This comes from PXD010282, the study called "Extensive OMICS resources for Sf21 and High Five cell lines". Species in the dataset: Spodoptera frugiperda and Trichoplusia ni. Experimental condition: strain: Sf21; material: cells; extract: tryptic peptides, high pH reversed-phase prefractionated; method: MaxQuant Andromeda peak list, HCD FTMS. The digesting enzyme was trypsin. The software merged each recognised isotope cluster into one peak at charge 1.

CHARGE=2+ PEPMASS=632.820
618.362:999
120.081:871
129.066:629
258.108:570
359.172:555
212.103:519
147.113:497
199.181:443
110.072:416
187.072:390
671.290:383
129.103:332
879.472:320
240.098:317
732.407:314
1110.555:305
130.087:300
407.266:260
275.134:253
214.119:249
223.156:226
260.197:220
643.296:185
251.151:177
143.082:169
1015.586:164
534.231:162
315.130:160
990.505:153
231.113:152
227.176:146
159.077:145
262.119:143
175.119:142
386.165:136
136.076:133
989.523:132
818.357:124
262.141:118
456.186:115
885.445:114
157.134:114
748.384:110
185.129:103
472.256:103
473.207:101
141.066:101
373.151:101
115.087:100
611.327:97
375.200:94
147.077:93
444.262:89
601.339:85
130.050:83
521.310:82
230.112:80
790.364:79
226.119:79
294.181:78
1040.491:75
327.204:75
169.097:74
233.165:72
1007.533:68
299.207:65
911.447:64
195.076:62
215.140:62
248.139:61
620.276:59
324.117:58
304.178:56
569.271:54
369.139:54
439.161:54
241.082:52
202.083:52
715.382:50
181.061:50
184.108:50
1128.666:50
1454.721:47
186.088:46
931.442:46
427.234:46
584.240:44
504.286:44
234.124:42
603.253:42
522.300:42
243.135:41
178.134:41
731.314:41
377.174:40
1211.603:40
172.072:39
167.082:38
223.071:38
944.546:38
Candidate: AGEQFNPNFLK (99%)
PTMs: none | Observed mass: 1263.625 Da | Residues whose order the peaks leave open: A1-G2
Assignments:
120.081  imm F
129.066  b_2
129.103  y_1-H2O
130.087  y_1-NH3
147.113  y_1
230.112  a_3
240.098  b_3-H2O
258.108  b_3
260.197  y_2
315.130  internal-GEQ
359.172  internal-FNP
369.139  b_4-NH3
375.200  internal-NFL
386.165  b_4
407.266  y_3
472.256  internal-PNFL
504.286  y_4-NH3
521.310  y_4
601.339  y_5-NH3
618.362  y_5
715.382  y_6-NH3
732.407  y_6
879.472  y_7
990.505  y_8-NH3
1007.533  y_8